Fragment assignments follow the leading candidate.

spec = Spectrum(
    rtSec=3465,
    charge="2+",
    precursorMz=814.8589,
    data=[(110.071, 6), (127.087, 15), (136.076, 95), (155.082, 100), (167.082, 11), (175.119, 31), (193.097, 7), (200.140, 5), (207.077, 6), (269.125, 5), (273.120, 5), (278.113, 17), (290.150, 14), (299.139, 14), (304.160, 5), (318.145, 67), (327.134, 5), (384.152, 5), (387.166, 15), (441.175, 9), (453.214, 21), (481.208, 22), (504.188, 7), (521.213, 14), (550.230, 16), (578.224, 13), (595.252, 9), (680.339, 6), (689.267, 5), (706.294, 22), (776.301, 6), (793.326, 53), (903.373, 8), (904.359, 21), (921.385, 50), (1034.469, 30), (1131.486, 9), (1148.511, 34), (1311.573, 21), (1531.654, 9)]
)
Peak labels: b2 155.082 | imm. Y 136.076 | b3 318.145 | y7 793.326 | y8 921.385 | y10 1148.511 | y1 175.119 | y9 1034.469 | y6 706.294 | b4 481.208 | a4 453.214 | y8-NH3 904.359 | y11 1311.573 | YN internal 278.113 | a2 127.087 | y4 521.213 | YY-CO internal 299.139 | a3 290.150 | b5-NH3 578.224 | y10-NH3 1131.486 | YYN internal 441.175 | y13 1531.654 | b5 595.252 | y8-H2O 903.373 | y4-NH3 504.188 | y7-NH3 776.301 | y2 304.160 | y6-NH3 689.267 | YY internal 327.134 | GYY internal 384.152 | QSG internal 273.120
Candidate: PGYYNLQSGQGC(cam)ER, 99%
Error: -1.0 ppm
Share of listed intensity explained: 91%
Bonds covered: 11 of 13
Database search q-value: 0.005
Source protein: Laminin subunit gamma-1 (Lamc1, P02468)
Residues: 919-932
Protein's organism: Mus musculus
Order not fixed by the main ion series: G9-Q10, G11-C12

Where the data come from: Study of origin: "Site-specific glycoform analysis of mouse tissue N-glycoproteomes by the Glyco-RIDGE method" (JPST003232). The sample originates from Mus musculus. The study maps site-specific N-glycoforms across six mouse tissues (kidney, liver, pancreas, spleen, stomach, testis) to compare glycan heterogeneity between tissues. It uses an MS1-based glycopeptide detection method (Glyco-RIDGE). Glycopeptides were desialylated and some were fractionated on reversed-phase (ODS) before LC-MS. Sample conditions: material: testis. The digestion used trypsin. The peptides were measured on LTQ Orbitrap Velos.